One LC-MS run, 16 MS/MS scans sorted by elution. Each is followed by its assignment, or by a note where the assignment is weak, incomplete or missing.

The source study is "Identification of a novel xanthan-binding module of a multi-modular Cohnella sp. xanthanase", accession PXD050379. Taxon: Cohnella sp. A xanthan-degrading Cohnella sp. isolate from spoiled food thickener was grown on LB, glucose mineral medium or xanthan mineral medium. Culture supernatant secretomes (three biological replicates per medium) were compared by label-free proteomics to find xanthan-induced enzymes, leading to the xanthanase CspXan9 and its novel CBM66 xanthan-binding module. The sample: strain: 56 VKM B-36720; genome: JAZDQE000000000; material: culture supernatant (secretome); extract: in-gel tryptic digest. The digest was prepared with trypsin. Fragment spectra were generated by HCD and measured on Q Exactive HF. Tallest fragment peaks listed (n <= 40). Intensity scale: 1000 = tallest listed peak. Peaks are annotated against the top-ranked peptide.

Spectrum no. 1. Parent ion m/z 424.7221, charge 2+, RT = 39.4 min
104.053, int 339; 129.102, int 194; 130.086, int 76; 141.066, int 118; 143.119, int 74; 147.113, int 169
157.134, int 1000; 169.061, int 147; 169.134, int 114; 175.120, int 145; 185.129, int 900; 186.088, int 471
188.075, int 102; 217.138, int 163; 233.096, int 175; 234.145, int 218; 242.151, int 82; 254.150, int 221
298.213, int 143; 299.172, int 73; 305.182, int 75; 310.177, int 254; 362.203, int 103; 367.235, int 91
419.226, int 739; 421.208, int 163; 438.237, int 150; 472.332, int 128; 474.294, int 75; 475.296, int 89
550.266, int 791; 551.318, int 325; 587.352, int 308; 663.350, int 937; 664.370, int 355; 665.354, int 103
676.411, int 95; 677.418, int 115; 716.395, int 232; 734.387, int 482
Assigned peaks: 175.120 [y1], 472.332 [y4], 587.352 [y5], 716.395 [y6], 233.096 [a2], 104.053 [Imm-M]
First choice: MEDAILR selected as M+1, probability 85% / something unlisted, probability 15%
PTMs: none
Monoisotopic mass: 846.4269 Da
Explained intensity: 13%

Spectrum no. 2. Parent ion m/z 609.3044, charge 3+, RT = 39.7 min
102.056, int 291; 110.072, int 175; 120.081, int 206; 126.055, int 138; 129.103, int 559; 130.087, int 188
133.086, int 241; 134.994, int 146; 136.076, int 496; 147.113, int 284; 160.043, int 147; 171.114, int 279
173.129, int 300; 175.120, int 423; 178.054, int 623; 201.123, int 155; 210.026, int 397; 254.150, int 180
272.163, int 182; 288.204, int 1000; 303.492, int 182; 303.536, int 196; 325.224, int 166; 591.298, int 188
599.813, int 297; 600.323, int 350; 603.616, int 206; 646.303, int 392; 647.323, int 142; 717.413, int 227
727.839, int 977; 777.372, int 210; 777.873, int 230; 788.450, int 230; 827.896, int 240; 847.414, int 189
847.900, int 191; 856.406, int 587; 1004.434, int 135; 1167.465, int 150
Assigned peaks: 175.120 [y1], 288.204 [y2], 646.303 [y11(2+)], 727.839 [y12(2+)], 777.372 [y13(2+)], 827.896 [y14(2+)], 856.406 [y15(2+)], 171.114 [b2], 272.163 [b3], 847.414 [y15-H2O(2+)], 847.900 [y15-NH3(2+)], 254.150 [b3-H2O], 173.129 [internal TV-CO], 201.123 [internal TV], 102.056 [Imm-E], 136.076 [Imm-Y], 777.873 [y13(2+) iso1]
First choice: IGTVYTGGRQEEMDIR selected as M+1, probability 90%
PTMs: none
Monoisotopic mass: 1823.8836 Da
Explained intensity: 53%

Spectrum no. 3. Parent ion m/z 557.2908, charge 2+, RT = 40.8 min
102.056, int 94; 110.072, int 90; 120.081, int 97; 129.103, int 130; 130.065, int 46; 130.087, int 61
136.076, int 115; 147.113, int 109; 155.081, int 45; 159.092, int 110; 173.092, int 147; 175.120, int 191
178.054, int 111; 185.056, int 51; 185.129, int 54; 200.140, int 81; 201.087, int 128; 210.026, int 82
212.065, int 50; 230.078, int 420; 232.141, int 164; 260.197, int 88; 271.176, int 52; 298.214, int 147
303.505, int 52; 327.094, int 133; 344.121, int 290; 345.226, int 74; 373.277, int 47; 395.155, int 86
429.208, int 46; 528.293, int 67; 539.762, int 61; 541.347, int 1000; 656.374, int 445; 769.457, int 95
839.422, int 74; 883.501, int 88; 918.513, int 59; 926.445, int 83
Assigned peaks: 175.120 [y1], 232.141 [y2], 345.226 [y3], 541.347 [y5], 271.176 [y5(2+)], 656.374 [y6], 769.457 [y7], 883.501 [y8], 230.078 [b2], 344.121 [b3], 212.065 [b2-H2O], 327.094 [b3-NH3]
First choice: DNNIDPVIGR selected as M+1, probability 99%
PTMs: none
Monoisotopic mass: 1111.5622 Da
Explained intensity: 56%

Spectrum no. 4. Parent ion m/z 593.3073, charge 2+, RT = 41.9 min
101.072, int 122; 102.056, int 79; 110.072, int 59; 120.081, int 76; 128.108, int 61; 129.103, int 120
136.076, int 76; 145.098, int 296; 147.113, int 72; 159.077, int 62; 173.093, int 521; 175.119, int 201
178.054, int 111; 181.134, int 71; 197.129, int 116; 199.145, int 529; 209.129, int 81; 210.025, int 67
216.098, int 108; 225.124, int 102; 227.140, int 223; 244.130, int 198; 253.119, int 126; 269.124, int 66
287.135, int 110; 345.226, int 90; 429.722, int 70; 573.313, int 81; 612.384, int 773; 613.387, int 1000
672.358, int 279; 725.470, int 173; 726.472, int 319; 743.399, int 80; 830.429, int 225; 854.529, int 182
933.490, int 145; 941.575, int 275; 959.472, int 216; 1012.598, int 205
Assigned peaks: 147.113 [y1], 672.358 [y6], 743.399 [y7], 830.429 [y8], 959.472 [y9], 227.140 [b2], 129.103 [y1-H2O], 244.130 [y2-H2O], 209.129 [b2-H2O], 199.145 [a2], 102.056 [Imm-E]
First choice: (ac)-ALESAPELADK, probability 75% / something unlisted, probability 25%

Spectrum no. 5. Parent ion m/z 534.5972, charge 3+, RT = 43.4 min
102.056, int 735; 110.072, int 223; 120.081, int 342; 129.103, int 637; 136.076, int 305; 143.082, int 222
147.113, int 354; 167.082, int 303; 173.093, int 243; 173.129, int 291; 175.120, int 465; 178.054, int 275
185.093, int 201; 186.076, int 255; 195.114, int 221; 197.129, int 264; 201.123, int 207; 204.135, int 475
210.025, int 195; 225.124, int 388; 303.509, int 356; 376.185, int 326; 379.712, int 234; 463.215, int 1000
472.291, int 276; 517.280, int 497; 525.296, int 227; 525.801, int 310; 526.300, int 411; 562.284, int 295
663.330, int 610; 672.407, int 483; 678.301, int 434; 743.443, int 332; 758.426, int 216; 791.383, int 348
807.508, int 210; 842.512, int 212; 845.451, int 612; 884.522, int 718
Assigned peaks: 147.113 [y1], 204.135 [y2], 376.185 [y4], 463.215 [y5], 562.284 [y6], 663.330 [y7], 129.103 [y1-H2O], 678.301 [b6-H2O], 791.383 [b7-H2O], 102.056 [a1], 173.093 [a2], 110.072 [Imm-H], 120.081 [Imm-F]
First choice: EAPHFNLETVSGDGK selected as M+1, probability 90%
PTMs: none
Monoisotopic mass: 1599.7529 Da
Explained intensity: 41%

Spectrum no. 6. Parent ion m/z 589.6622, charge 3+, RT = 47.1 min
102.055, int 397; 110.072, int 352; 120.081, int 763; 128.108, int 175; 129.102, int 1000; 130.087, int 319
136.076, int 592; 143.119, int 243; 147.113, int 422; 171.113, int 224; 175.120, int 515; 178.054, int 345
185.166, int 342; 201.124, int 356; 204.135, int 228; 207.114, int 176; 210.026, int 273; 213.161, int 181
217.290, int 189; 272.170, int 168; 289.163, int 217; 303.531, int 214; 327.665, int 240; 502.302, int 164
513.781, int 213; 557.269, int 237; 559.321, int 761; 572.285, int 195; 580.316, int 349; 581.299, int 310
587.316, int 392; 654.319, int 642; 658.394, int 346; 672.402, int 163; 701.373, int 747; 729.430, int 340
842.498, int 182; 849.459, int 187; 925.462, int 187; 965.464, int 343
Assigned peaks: 147.113 [y1], 204.135 [y2], 502.302 [y6], 559.321 [y7], 658.394 [y8], 729.430 [y9], 842.498 [y10], 654.319 [b5], 327.665 [b5(2+)], 925.462 [b8], 129.102 [y1-H2O], 130.087 [y1-NH3], 102.055 [Imm-E]
First choice: (ac)-EKPQEGTIIAVGAGAVGK, probability 40% / something unlisted, probability 60%

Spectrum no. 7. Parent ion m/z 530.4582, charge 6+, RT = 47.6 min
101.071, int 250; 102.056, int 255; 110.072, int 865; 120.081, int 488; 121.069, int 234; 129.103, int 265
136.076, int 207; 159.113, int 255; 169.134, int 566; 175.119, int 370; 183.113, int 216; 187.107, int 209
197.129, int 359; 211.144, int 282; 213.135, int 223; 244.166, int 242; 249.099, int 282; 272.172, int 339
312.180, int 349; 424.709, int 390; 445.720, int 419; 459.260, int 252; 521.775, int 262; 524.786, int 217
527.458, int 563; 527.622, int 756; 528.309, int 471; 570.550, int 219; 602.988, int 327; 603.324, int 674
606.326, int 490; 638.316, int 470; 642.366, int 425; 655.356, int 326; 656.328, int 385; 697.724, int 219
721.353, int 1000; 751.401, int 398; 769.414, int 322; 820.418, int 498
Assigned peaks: 175.119 [y1], 312.180 [y2], 213.135 [y3(2+)], 655.356 [y5], 697.724 [y17(3+)], 249.099 [b2-NH3], 101.071 [a1], 527.458 [p-NH3(6+)], 102.056 [Imm-E], 110.072 [Imm-H], 136.076 [Imm-Y], 527.622 [p-NH3(6+) iso1]
First choice: QHLSVHEAAITVINRYPTHQIITELHR selected as M+1, probability 20% / QHLSVHEAAITVIN(deam)RYPTHQIITELHR, probability 15% / QHLSVHEAAITVINRYPTHQ(deam)IITELHR, probability 10% / something unlisted, probability 55%

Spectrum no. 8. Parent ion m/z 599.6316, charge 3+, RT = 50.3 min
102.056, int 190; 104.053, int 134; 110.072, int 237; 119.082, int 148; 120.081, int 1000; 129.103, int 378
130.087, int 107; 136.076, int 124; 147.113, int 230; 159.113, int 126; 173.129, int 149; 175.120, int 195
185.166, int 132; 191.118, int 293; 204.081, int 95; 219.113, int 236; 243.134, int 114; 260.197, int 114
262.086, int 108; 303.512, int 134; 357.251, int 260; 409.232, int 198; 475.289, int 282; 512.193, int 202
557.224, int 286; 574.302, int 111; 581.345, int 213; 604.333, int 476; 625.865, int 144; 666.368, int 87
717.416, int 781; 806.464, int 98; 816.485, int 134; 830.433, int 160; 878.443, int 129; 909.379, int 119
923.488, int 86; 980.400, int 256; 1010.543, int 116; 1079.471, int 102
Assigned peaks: 147.113 [y1], 260.197 [y2], 475.289 [y4], 604.333 [y5], 717.416 [y6], 816.485 [y7], 980.400 [b8], 1079.471 [b9], 129.103 [y1-H2O], 130.087 [y1-NH3], 243.134 [internal IE], 102.056 [Imm-E], 104.053 [Imm-M], 120.081 [Imm-F]
First choice: MKEEEFDAVIETNLK selected as M+1, probability 99%
PTMs: none
Monoisotopic mass: 1794.8710 Da
Explained intensity: 51%

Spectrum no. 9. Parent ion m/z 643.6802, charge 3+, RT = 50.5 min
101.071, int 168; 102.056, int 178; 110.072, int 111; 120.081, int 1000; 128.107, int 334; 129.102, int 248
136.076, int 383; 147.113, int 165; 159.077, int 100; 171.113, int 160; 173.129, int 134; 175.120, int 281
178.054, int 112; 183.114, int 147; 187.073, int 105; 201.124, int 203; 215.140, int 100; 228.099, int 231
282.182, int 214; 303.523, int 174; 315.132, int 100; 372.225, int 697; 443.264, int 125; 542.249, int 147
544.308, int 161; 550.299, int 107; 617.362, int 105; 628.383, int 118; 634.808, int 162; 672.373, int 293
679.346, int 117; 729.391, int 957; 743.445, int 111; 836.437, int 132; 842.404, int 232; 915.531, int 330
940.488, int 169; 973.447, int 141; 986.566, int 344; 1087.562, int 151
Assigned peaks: 147.113 [y1], 372.225 [y4], 443.264 [y5], 544.308 [y6], 672.373 [y8], 729.391 [y9], 228.099 [b2], 940.488 [b9], 1087.562 [b10], 129.102 [y1-H2O], 171.113 [internal IG], 120.081 [Imm-F]
First choice: (ac)-ANMTKPVVGFIGGATAPAGK, probability 35% / something unlisted, probability 65%

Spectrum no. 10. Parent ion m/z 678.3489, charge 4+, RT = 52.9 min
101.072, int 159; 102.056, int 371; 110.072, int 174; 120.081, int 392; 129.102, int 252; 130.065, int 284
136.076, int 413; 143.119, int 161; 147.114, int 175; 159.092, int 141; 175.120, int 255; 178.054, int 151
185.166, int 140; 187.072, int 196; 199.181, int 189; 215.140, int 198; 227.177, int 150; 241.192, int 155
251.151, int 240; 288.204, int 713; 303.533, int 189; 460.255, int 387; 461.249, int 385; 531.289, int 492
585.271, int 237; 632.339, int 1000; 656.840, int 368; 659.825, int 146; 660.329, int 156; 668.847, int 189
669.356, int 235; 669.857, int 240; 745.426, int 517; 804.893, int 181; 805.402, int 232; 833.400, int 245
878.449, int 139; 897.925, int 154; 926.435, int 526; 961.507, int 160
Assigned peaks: 175.120 [y1], 288.204 [y2], 460.255 [y4], 531.289 [y5], 632.339 [y6], 745.426 [y7], 251.151 [b2], 804.893 [b14(2+)], 833.400 [b15(2+)], 897.925 [b16(2+)], 926.435 [b17(2+)], 187.072 [internal DA], 199.181 [internal II-CO], 215.140 [internal IT], 227.177 [internal II], 102.056 [Imm-E], 110.072 [Imm-H]
First choice: IHSDEEKVLEIDAEGEGIITAGDIR selected as M+1, probability 90%
PTMs: none
Monoisotopic mass: 2708.3505 Da
Explained intensity: 54%

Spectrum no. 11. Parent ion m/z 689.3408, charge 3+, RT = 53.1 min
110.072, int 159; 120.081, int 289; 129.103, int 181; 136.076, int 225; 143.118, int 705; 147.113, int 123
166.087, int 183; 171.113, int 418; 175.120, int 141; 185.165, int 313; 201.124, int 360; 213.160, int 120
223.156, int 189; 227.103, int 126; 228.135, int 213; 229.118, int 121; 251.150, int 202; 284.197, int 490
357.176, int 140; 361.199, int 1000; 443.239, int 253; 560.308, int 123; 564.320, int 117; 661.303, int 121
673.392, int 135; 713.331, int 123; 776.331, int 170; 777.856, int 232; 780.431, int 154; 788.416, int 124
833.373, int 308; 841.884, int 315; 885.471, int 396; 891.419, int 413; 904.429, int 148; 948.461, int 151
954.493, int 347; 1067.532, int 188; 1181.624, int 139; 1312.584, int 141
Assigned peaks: 175.120 [y1], 361.199 [y2], 661.303 [y5], 776.331 [y6], 904.429 [y7], 1312.584 [y10], 713.331 [y11(2+)], 777.856 [y12(2+)], 841.884 [y13(2+)], 891.419 [y14(2+)], 171.113 [b2], 284.197 [b3], 833.373 [y13-NH3(2+)], 143.118 [a2], 185.165 [internal IV-CO], 213.160 [internal IV], 228.135 [internal VQ], 357.176 [internal VQE], 136.076 [Imm-Y]
First choice: GIIVQEINMYKDNADWR selected as M+1, probability 90%
PTMs: none
Monoisotopic mass: 2064.0099 Da
Explained intensity: 59%

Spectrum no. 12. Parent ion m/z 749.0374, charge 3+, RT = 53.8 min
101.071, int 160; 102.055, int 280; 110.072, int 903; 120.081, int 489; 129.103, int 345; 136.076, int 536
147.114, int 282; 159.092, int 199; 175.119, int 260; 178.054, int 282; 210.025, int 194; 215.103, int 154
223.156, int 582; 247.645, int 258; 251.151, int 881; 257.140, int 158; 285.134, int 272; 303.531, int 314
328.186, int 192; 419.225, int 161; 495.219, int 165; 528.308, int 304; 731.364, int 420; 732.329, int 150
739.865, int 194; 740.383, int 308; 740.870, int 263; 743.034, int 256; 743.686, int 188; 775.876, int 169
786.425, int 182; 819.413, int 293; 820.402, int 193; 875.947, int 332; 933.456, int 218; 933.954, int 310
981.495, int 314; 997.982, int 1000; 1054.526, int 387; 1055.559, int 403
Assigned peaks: 175.119 [y1], 247.645 [y3(2+)], 933.456 [y16(2+)], 997.982 [y17(2+)], 1054.526 [y18(2+)], 251.151 [b2], 819.413 [y6-H2O], 820.402 [y6-NH3], 223.156 [a2], 743.034 [p-H2O(3+)], 102.055 [Imm-E], 110.072 [Imm-H], 136.076 [Imm-Y], 933.954 [y16(2+) iso1]
First choice: HLEE(me)LSGMSPEALVEDRYR, probability 15% / HLEELSGMSPE(me)ALVEDRYR, probability 10% / HLEELSGMSPEALVED(me)RYR, probability 5% / something unlisted, probability 70%
The fragments leave the site open.

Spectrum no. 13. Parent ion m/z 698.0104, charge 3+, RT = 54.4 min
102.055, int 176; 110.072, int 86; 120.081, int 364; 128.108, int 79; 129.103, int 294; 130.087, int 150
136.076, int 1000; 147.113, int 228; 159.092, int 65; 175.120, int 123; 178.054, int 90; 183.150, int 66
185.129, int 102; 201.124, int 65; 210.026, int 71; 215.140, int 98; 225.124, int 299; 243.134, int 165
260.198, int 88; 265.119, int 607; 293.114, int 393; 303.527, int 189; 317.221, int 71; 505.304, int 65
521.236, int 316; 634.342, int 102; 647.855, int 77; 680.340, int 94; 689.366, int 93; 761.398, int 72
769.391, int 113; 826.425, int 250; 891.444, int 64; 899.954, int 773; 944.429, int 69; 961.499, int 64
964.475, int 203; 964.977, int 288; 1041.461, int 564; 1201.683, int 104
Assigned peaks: 147.113 [y1], 260.198 [y2], 317.221 [y3], 505.304 [y5], 634.342 [y6], 647.855 [y11(2+)], 769.391 [y13(2+)], 826.425 [y14(2+)], 899.954 [y15(2+)], 964.475 [y16(2+)], 293.114 [b2], 129.103 [y1-H2O], 130.087 [y1-NH3], 201.124 [y4-NH3(2+)], 891.444 [y15-NH3(2+)], 265.119 [a2], 215.140 [internal IE-CO], 225.124 [internal IE-H2O], 243.134 [internal IE], 102.055 [Imm-E], 120.081 [Imm-F], 136.076 [Imm-Y], 964.977 [y16(2+) iso1]
First choice: YEFNNEYRDLIESTGLK selected as M+1, probability 99%
PTMs: none
Monoisotopic mass: 2089.9956 Da
Explained intensity: 73%

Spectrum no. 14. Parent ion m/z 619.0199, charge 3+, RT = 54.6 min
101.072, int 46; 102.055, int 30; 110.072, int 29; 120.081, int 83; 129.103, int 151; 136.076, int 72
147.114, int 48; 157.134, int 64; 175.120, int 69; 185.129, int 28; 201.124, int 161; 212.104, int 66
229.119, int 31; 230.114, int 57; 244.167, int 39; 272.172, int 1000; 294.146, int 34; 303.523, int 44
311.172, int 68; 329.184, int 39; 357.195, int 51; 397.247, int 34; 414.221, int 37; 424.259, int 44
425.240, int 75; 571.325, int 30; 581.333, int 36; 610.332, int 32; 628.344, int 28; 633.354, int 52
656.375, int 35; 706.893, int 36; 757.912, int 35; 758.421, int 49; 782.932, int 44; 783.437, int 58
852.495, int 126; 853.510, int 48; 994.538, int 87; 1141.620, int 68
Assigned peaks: 175.120 [y1], 272.172 [y2], 656.375 [y6], 852.495 [y8], 633.354 [y12(2+)], 706.893 [y13(2+)], 230.114 [b2], 329.184 [b3], 628.344 [b12(2+)], 212.104 [b2-H2O], 311.172 [b3-H2O], 424.259 [b4-H2O], 425.240 [b4-NH3], 571.325 [b5-H2O], 782.932 [b15-H2O(2+)], 101.072 [a1], 201.124 [internal TV], 357.195 [internal PMK], 414.221 [internal GPMK], 581.333 [internal PVGLVD], 120.081 [Imm-F], 783.437 [b15-H2O(2+) iso1]
First choice: QTVLFGPMKPVGLVDPR selected as M+1, probability 99%
PTMs: none
Monoisotopic mass: 1853.0233 Da
Explained intensity: 71%

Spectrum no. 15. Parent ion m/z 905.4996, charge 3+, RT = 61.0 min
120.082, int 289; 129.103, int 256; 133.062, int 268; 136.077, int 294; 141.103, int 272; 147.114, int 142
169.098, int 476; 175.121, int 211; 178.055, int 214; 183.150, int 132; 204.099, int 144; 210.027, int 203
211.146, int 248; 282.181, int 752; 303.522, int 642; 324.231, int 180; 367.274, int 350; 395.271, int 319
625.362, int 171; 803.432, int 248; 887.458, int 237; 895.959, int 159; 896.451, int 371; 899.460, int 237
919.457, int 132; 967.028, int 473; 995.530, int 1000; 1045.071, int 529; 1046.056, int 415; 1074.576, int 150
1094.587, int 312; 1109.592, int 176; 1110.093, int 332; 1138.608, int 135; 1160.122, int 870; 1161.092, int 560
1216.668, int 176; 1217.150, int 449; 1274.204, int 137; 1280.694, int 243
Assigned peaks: 175.121 [y1], 803.432 [y7], 1094.587 [y9], 1280.694 [y11], 967.028 [y17(2+)], 995.530 [y18(2+)], 1045.071 [y19(2+)], 1109.592 [y20(2+)], 1160.122 [y21(2+)], 1216.668 [y22(2+)], 169.098 [b2], 282.181 [b3], 395.271 [b4], 625.362 [b6], 1074.576 [b11-H2O], 141.103 [a2], 367.274 [a4], 183.150 [internal PL-CO], 211.146 [internal PL], 324.231 [internal PLI], 136.077 [Imm-Y], 1110.093 [y20(2+) iso1]
First choice: APLITEVGPDVEVLSVYKDEIVTAR selected as M+1, probability 90%
PTMs: none
Monoisotopic mass: 2712.4586 Da
Explained intensity: 61%

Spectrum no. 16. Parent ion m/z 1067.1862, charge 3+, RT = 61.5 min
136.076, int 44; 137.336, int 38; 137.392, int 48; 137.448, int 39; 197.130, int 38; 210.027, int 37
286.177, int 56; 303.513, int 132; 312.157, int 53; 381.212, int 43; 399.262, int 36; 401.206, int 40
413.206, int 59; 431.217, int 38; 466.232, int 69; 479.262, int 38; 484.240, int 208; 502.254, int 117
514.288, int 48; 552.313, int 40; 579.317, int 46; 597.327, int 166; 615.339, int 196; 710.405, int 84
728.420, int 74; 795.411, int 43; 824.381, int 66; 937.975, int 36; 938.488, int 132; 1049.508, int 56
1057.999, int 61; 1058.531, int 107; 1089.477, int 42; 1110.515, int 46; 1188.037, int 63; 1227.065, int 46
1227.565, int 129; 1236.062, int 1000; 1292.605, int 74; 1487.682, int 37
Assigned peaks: 479.262 [y4], 1110.515 [y9], 1089.477 [y18(2+)], 1236.062 [y21(2+)], 1292.605 [y22(2+)], 431.217 [b4], 502.254 [b5], 615.339 [b6], 728.420 [b7], 1227.065 [y21-H2O(2+)], 1227.565 [y21-NH3(2+)], 312.157 [b3-H2O], 413.206 [b4-H2O], 484.240 [b5-H2O], 597.327 [b6-H2O], 710.405 [b7-H2O], 197.130 [internal PV], 286.177 [internal ITA], 381.212 [internal PPVS], 399.262 [internal ITAL], 579.317 [internal PPVSPT], 136.076 [Imm-Y]
First choice: DTITALLPPVSPTYQDNFDQMEKDFNAK selected as M+1, probability 90%
PTMs: none
Monoisotopic mass: 3197.5227 Da
Explained intensity: 71%